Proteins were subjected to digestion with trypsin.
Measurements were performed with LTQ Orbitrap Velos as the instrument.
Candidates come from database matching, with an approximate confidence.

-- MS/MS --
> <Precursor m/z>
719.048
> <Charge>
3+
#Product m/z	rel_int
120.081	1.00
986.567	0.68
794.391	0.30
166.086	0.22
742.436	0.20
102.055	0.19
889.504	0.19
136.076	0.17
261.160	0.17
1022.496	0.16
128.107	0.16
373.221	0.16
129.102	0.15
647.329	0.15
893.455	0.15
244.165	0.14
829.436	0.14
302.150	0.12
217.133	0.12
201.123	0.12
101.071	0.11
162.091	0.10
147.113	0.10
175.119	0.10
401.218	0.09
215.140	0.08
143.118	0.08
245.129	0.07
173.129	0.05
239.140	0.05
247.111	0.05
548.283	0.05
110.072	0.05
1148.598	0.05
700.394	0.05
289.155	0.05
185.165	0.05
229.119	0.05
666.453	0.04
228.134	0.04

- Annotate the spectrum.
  {"120.08": "immonium F", "986.57": "y10", "794.39": "b7", "742.44": "y8", "102.06": "immonium E", "889.50": "y9", "1022.50": "b9", "129.10": "y1-H2O", "647.33": "b6", "893.46": "b8", "244.17": "y2", "302.15": "internal PFG", "217.13": "internal PF-CO", "201.12": "internal VT", "147.11": "y1", "401.22": "internal PFGV", "245.13": "internal PF", "173.13": "internal VT-CO", "247.11": "b2", "548.28": "internal PFGVF", "229.12": "internal VE"}

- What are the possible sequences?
  VM[Oxidation]PFGVFVEFPFGVTGLAPK, probability 0.99

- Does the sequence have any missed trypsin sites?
  Zero.

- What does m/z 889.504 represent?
  m/z 889.504 is due to y9, that is, the last 9 residues (FGVTGLAPK), charge 1+.